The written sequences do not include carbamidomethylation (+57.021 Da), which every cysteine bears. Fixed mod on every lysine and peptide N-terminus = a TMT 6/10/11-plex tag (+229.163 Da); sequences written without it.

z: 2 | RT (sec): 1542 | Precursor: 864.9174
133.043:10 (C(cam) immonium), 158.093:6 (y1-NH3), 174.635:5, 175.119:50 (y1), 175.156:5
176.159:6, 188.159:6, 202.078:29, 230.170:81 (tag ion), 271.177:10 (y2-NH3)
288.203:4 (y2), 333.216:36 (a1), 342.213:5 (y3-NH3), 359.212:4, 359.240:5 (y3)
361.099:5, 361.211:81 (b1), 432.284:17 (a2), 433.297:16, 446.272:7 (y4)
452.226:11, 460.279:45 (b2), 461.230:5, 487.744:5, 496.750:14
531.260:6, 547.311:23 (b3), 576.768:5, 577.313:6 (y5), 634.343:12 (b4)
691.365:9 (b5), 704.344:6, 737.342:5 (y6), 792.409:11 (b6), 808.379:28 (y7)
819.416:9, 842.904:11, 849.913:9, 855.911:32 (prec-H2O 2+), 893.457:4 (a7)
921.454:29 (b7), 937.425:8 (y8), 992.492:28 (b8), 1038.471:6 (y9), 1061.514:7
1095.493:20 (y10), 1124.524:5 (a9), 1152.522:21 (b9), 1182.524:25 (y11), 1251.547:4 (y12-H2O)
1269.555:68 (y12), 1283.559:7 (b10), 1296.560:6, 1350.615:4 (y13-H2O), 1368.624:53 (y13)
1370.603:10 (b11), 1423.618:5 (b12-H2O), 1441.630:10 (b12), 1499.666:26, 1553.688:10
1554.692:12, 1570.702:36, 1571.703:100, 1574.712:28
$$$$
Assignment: MVSSGTEACMSAIR
Assignment confidence: 0.99
Mods: only the fixed ones
Precursor error: -0.3 ppm
Explained intensity: 67%
Cleavages seen: 13 of 13
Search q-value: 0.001
Measured neutral mass: 1727.820 Da

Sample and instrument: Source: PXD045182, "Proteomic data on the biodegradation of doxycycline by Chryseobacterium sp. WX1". The sample was sourced from Chryseobacterium sp. P567. Recorded for this sample: strain: WX1; material: cells; time: 24 h; medium: doxycycline degradation medium. Protease: trypsin. The measurements used Orbitrap Exploris 480 as the mass spectrometer and HCD for fragmentation.